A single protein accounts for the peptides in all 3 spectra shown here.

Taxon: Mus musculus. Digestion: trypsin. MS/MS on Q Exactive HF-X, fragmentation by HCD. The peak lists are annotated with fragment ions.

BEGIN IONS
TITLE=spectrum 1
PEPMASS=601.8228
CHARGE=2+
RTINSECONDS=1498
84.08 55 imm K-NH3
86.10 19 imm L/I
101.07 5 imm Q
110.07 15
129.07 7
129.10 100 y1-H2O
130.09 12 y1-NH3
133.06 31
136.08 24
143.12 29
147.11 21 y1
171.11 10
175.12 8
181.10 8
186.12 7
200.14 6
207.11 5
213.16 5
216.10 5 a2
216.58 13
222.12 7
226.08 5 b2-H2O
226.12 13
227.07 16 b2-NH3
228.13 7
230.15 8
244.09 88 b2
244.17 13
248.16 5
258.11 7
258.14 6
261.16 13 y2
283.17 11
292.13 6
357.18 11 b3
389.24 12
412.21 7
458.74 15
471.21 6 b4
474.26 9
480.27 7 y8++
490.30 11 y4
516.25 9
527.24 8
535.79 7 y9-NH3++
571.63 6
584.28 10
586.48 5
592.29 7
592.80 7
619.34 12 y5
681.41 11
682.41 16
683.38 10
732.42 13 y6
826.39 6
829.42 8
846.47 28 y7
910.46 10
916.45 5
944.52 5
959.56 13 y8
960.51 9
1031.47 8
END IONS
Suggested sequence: DQINIETKNK
Estimated probability: 99%
Alternative assignments: none found

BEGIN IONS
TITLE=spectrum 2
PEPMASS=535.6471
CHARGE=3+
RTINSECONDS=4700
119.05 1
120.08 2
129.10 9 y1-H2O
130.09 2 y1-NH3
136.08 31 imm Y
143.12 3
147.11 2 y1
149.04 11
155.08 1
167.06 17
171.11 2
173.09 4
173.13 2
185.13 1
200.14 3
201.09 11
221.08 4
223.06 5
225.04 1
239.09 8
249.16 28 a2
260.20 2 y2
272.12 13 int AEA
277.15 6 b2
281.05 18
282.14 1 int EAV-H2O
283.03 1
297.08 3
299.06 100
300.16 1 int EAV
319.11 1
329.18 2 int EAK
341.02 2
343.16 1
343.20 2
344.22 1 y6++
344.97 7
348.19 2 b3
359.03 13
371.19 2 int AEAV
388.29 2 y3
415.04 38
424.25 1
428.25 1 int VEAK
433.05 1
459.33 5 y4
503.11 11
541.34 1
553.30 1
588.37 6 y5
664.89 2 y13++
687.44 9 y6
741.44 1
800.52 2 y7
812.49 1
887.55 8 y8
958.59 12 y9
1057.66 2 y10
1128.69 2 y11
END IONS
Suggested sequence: YIAEAVASIVEAKLK
Estimated probability: 99%
Alternative assignments: none found

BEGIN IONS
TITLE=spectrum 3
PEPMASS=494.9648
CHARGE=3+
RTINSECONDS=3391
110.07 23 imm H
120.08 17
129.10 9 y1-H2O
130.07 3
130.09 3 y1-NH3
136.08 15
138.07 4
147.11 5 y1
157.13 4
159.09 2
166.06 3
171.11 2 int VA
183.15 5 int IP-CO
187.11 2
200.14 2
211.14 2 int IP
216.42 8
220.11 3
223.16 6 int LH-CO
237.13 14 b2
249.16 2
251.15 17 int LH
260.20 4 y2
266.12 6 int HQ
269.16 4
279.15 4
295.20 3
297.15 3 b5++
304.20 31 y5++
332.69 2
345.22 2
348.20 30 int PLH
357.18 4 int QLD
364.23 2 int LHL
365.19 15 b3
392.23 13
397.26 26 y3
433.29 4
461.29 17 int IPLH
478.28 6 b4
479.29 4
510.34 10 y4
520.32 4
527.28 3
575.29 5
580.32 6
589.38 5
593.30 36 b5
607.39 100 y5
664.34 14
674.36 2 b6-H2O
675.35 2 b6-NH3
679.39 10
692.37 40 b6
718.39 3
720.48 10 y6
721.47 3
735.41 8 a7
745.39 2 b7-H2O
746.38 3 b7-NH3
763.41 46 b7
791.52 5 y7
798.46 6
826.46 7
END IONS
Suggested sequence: VHQLDVAIPLHLK
Estimated probability: 98%
Alternative assignments: none found

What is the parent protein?
Regulator of nonsense transcripts 2 (Upf2, A2AT37).

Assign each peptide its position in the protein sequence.
YIAEAVASIVEAKLK (200-214), DQINIETKNK (654-663), VHQLDVAIPLHLK (1132-1144).

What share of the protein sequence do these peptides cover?
Of the 1269 residues in the protein, the peptides cover 38, or 3%.